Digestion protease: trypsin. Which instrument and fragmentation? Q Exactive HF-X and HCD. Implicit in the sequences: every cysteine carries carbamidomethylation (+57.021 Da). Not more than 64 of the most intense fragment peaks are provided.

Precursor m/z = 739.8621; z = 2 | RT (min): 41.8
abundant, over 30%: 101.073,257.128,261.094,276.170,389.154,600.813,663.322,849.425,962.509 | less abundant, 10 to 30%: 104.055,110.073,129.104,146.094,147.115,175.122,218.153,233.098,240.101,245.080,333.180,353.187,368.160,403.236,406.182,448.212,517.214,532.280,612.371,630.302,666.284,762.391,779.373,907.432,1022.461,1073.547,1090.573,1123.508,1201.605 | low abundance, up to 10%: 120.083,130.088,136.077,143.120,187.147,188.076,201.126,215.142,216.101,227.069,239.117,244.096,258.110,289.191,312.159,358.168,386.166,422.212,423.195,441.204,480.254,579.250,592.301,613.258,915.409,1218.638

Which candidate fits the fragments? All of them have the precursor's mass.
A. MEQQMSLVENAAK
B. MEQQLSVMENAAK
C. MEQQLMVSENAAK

B (MEQQLSVMENAAK).

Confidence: 99%
Peak annotations:
101.073: imm(Q)
104.055: imm(M)
129.104: y1-H2O
130.088: y1-NH3
147.115: y1
201.126: y2-NH3
216.101: internal-EN-CO
218.153: y2
233.098: a2
240.101: internal-EQ-H2O
244.096: internal-EN
257.128: internal-QQ
258.110: internal-EQ
261.094: b2
289.191: y3
389.154: b3
403.236: y4
517.214: b4
532.280: y5
600.813: y11-H2O²⁺
630.302: b5
663.322: y6
762.391: y7
849.425: y8
962.509: y9
1073.547: y10-NH3
1090.573: y10
1201.605: y11-NH3
1218.638: y11